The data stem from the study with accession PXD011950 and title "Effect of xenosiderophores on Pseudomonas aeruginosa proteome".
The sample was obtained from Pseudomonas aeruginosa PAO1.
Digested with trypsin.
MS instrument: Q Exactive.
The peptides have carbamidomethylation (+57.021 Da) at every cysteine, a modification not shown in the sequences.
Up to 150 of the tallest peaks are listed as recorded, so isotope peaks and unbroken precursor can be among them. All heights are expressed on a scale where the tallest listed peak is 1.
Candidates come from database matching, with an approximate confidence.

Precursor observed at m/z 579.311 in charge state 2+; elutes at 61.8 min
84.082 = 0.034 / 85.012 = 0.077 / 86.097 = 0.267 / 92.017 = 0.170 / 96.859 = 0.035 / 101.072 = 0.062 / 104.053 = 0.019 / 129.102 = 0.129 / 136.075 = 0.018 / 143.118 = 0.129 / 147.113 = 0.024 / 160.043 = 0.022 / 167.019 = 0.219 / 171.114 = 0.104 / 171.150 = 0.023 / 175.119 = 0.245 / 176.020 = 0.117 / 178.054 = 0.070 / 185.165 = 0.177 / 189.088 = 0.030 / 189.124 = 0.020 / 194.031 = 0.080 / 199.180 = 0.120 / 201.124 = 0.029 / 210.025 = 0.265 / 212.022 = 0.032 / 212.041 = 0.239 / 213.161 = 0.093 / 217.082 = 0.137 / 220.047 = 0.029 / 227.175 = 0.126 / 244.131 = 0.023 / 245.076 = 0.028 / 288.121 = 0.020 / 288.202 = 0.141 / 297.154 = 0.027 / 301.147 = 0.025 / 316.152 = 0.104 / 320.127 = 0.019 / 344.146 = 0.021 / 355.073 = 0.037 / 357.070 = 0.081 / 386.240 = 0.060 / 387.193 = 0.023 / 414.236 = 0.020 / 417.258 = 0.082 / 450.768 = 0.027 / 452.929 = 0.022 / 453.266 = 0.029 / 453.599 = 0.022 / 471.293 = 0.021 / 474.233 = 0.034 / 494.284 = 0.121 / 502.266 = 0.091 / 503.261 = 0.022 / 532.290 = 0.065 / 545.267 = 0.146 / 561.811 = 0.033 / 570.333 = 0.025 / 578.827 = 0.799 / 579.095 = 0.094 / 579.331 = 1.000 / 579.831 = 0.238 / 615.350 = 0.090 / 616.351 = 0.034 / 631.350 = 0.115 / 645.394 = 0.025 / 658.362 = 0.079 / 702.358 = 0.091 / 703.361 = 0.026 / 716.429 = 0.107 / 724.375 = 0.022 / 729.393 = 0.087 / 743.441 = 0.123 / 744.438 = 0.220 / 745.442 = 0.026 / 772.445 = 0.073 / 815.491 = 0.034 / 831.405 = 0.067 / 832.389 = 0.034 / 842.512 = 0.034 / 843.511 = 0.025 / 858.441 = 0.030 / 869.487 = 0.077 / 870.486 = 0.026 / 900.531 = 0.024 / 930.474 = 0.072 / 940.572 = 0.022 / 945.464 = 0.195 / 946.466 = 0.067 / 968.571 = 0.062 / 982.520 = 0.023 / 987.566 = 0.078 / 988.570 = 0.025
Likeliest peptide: VLSEAIASPDR
Certainty: 99%
PTMs: none
Molecular formula: C49H84N14O18
Intensity explained: 17%
Bonds covered: 8 of 10
Protein's organism: Pseudomonas aeruginosa
Precursor neutral mass: 1156.607 Da
Annotated peaks: 86.10 = imm(L/I); 175.12 = y(1); 185.17 = a(2); 213.16 = b(2); 288.12 = int SEA; 387.19 = y(3); 474.23 = y(4); 545.27 = y(5); 658.36 = y(6); 729.39 = y(7); 858.44 = y(8); 945.46 = y(9); 946.47 = y(9)+i